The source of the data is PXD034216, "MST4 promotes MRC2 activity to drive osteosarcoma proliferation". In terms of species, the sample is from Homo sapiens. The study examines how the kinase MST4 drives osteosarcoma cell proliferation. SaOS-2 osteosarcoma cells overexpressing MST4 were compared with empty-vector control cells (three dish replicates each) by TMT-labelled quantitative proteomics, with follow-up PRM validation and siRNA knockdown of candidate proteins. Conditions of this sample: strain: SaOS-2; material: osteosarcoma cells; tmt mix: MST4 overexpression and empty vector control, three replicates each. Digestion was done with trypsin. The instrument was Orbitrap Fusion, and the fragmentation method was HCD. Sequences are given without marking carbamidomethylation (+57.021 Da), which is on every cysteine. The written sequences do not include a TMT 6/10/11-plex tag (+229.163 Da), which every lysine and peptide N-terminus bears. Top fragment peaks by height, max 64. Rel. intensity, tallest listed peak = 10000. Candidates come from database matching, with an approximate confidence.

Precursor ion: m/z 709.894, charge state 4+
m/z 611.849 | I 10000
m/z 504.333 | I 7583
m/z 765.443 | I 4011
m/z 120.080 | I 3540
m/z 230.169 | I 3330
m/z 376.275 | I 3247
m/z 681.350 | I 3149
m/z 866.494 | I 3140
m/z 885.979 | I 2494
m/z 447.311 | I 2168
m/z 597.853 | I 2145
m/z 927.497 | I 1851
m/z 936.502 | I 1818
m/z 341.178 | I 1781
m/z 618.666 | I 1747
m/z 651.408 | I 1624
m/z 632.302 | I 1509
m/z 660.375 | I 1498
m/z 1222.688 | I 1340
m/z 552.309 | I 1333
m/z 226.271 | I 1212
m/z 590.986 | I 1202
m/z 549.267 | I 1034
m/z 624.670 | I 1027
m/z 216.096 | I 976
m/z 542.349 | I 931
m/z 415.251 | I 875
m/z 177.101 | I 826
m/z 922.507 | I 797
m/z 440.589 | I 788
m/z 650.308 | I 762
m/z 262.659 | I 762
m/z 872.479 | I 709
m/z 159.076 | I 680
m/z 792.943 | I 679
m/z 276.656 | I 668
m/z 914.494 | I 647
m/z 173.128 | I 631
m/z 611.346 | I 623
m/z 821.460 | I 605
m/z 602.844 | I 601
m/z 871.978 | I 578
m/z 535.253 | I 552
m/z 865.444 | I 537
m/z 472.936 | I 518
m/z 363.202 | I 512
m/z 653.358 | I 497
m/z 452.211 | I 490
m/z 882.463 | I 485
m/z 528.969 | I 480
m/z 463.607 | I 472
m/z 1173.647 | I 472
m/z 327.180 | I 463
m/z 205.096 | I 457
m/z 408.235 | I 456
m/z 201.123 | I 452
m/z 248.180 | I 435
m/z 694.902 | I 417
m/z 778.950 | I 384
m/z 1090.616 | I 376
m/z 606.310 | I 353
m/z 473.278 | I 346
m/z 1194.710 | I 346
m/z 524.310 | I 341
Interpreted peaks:
| m/z | ion |
|---|---|
| 120.080 | immonium F |
| 159.076 | int TG |
| 173.128 | int TV-CO |
| 177.101 | int GF-CO |
| 201.123 | int TV |
| 205.096 | int GF |
| 216.096 | int TGG |
| 230.169 | intact tag |
| 276.656 | b3(2+) |
| 341.178 | b4(2+) |
| 363.202 | int PPPA |
| 376.275 | y1 |
| 408.235 | b7(3+) |
| 415.251 | b2 |
| 440.589 | b8(3+) |
| 447.311 | y2 |
| 452.211 | int PPAGE |
| 472.936 | b9(3+) |
| 504.333 | y3 |
| 524.310 | a3 |
| 528.969 | b11(3+) |
| 542.349 | int PSK |
| 549.267 | int PPPAGE |
| 552.309 | b3 |
| 590.986 | b13(3+) |
| 602.844 | b7-H2O(2+) |
| 611.849 | b7(2+) |
| 624.670 | b14(3+) |
| 651.408 | y4 |
| 653.358 | y12-H2O(2+) |
| 660.375 | b8(2+) |
| 681.350 | b4 |
| 765.443 | y6 |
| 792.943 | b11(2+) |
| 821.460 | b12(2+) |
| 866.494 | y7 |
| 885.979 | b13(2+) |
| 927.497 | b14-H2O(2+) |
| 936.502 | b14(2+) |
| 1222.688 | b7 |
Matches:
* GQHEPSKPPPAGETVTGGFGAK [confident]
Modified residues: only the fixed ones | Intensity explained: 80% | Backbone bonds with an ion: 16 of 21 | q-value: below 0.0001 | Neutral mass: 2835.547 Da